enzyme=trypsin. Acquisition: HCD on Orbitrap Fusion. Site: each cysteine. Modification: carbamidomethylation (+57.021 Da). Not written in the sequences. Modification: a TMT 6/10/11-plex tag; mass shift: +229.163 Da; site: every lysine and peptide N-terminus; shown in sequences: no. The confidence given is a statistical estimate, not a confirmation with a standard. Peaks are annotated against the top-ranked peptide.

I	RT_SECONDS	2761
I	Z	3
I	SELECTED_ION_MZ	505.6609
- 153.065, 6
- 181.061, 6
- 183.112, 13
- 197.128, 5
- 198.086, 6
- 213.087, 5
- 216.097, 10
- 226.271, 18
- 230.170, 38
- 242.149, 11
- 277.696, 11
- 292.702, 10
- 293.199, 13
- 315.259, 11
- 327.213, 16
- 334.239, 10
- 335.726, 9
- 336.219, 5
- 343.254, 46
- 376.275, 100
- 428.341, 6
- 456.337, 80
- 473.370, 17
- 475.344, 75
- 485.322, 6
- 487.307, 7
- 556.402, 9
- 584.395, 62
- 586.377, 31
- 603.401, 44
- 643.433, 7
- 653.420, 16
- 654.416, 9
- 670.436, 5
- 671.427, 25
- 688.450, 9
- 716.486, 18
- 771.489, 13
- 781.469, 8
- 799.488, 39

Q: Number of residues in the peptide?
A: 9 amino acid residues.

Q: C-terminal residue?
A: K, lysine.

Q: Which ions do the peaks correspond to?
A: int QS-H2O 198.086; int QS 216.097; cleaved tag 230.170; int LQ 242.149; a1 315.259; b1 343.254; y1 376.275; a2 428.341; b2 456.337; y2 475.344; a3 556.402; b3 584.395; y3-NH3 586.377; y3 603.401; a4 643.433; b4-H2O 653.420; b4 671.427; y4 716.486; a5 771.489; b5-H2O 781.469; b5 799.488

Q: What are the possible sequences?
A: LLQSQLQVK (prob. 99%)

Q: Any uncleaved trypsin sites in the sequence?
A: Count: 0.

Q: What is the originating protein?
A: Splicing factor 45 (RBM17, Q96I25), residues 25 to 33.

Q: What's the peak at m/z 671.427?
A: The peak at m/z 671.427 comes from b4, that is, the first 4 residues (LLQS), charge 1+.